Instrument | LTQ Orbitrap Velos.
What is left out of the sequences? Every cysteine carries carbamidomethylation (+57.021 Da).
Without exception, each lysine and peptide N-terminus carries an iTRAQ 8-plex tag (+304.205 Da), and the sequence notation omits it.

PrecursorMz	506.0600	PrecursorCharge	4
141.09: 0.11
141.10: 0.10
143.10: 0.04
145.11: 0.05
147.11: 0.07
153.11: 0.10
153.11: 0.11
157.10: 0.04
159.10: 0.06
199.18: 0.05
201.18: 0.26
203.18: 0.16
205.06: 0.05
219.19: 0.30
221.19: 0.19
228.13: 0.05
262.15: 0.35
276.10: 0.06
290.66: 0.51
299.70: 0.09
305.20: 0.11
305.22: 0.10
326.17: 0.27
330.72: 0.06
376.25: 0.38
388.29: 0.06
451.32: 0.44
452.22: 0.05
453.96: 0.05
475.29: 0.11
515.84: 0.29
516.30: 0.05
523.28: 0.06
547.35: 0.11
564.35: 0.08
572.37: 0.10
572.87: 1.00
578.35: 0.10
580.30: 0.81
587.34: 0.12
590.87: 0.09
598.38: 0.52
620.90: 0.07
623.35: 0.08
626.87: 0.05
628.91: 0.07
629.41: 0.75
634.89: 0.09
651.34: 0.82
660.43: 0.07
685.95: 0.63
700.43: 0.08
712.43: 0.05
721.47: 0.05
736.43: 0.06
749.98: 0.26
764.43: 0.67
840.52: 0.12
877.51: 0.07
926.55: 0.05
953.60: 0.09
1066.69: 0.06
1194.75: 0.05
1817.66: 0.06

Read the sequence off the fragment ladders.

At charge 4+, a precursor m/z of 506.0600 gives a neutral mass of 2020.211 Da.

b-ion ladder, read starting at the N-terminus, from a single proton (1.007):
b1 376.25: +375.24 = A with the terminal +304.21
b2 523.28: +147.03 = M(+15.99)
b3 580.30: +57.02 = G
b4 651.34: +71.04 = A
b5 764.43: +113.09 = L/I
b6 877.51: +113.08 = L/I
Final b -> MH+ less water: 1125.70 = a gap (residues unknown)

Combined: AM(+15.99)GALL[gap 1125.70]. These steps give only the mass of each gap. L = Leu or Ile.

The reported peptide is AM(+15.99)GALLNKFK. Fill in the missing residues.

1125.70: NK(+304.21)FK(+304.21), 1125.712 by calculation
Peptide mass: 2020.227 Da (calculated).

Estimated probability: 99%
Fragment assignments:
* 451.32 = y1
* 598.38 = y2
* 299.70 = y2^2
* 515.84 = y3^2
* 572.87 = y4^2
* 629.41 = y5^2
* 685.95 = y6^2
* 721.47 = y7^2
* 749.98 = y8^2
* 376.25 = b1
* 523.28 = b2
* 580.30 = b3
* 651.34 = b4
* 764.43 = b5
* 877.51 = b6
* 712.43 = b8^2
* 564.35 = y4-NH3^2
* 620.90 = y5-NH3^2
* 516.30 = b3-CH4SO
* 587.34 = b4-CH4SO
* 700.43 = b5-CH4SO
* 623.35 = a4
* 736.43 = a5
* 205.06 = internal M(+15.99)G
* 228.13 = internal LN
* 276.10 = internal M(+15.99)GA
* 547.35 = internal NK
* 660.43 = internal LNK
* 305.22 = tag ion